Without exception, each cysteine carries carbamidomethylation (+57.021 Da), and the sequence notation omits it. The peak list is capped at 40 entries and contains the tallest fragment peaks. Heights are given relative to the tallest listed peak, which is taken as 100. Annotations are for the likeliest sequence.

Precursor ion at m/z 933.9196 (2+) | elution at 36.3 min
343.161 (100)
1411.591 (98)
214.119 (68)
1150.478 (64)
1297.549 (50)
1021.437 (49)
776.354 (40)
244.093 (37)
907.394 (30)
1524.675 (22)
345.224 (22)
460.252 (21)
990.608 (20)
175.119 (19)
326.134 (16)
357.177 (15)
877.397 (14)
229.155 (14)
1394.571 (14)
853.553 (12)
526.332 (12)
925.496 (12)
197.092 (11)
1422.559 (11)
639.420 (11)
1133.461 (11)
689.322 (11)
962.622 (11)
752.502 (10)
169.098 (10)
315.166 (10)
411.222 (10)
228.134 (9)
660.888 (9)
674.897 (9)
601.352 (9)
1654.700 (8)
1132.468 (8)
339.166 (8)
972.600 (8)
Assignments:
175.119	y1 +R
345.224	y3 +AV
460.252	y4 +D
689.322	y6 +ND
776.354	y7 +S
907.394	y8 +M
1021.437	y9 +N
1150.478	y10 +E
1297.549	y11 +F
1411.591	y12 +N
1524.675	y13 +I
214.119	b2 +VN
343.161	b3 +E
1132.468	y10-H2O
1133.461	y10-NH3
1394.571	y12-NH3
197.092	b2-NH3
326.134	b3-NH3
315.166	a3
228.134	IN internal
244.093	NE internal
339.166	NEI-H2O internal
357.177	NEI internal
Likeliest peptide: VNEINFENMSNDDAVR (confident, 99%)
Formula: C76H119N23O30S
Mass error: +1.7 ppm
Matched intensity: 80%
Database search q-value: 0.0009
Protein: Segment polarity protein dishevelled homolog DVL-3 (DVL3, Q92997)
Location: 302-317
Taxon: Homo sapiens
Neutral mass: 1865.825 Da
Residues whose order the peaks leave open: V1-N2, N11-D12, A14-V15

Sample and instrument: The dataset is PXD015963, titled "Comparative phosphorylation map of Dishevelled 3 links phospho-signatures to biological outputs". Sample source (organism): Homo sapiens. Sample details: strain: HEK293T; material: cells, anti-FLAG immunoprecipitate (DVL3 gel band); genotype: FLAG-DVL3 overexpression; treatment: CK1ε co-expression; extract: unenriched digest. Digestion was done with trypsin. Fragmentation was carried out by HCD, with LTQ Orbitrap Elite as the instrument.